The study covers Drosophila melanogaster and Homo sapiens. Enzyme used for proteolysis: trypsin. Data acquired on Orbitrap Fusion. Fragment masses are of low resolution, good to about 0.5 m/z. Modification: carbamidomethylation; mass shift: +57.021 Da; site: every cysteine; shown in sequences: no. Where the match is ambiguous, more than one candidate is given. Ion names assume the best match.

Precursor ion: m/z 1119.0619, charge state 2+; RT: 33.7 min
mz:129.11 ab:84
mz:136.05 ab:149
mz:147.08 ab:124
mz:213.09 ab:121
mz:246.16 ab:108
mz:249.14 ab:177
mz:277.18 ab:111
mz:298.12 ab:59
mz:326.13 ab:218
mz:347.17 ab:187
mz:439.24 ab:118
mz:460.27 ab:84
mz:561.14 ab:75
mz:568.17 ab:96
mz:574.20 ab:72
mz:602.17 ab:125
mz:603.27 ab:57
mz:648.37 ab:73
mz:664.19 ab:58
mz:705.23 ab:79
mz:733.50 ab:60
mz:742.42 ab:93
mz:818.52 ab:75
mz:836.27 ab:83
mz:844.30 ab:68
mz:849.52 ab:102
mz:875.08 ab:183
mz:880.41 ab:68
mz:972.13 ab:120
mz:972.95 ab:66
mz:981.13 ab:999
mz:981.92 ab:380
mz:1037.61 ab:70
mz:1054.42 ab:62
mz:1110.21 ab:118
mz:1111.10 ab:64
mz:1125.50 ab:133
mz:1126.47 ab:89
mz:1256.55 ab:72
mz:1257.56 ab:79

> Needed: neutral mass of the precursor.
Neutral mass: 2236.109 Da; formula: (m/z − 1.00728) × 2.

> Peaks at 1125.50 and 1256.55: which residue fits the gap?
The observed gap, 131.05, agrees with the residue mass of methionine (M), 131.04.

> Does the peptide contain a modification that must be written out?
No reportable modification.

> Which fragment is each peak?
147.08 is y1 +K; 246.16 is y2 +V; 347.17 is y3 +T; 460.27 is y4 +L; 648.37 is y6 +ST; 1054.42 is y9 +ENY; 1125.50 is y10 +A; 1256.55 is y11 +M; 818.52 is y14(2+) +LEH; 875.08 is y15(2+) +L; 981.13 is y17(2+) +PD; 277.18 is b2 +YL; 602.17 is b5 +PDL; 844.30 is b7 +LE; 129.11 is y1-H2O; 972.13 is y17-H2O(2+); 880.41 is b15-H2O(2+); 249.14 is a2; 574.20 is a5; 1110.21 is p-H2O(2+); 603.27 is b5 iso1; 1126.47 is y10 iso1

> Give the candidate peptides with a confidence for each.
YLPDLLEHMAENYSTLTVK
Chance of being right: 99%
Also possible: none